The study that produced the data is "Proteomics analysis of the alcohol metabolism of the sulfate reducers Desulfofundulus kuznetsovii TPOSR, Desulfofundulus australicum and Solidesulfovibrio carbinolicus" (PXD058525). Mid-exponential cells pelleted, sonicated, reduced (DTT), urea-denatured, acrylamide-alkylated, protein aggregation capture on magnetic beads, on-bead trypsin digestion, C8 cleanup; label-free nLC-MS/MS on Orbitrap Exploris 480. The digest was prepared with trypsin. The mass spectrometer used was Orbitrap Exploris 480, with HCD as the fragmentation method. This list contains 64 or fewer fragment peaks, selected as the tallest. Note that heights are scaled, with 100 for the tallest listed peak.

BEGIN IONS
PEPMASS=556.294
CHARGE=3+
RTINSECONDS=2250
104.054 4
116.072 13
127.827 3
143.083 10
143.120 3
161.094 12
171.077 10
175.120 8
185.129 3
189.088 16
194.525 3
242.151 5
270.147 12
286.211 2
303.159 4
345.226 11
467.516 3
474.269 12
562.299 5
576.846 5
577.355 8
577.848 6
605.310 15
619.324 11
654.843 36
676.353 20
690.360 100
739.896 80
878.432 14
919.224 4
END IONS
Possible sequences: unidentified
Observed mass: 1665.860 Da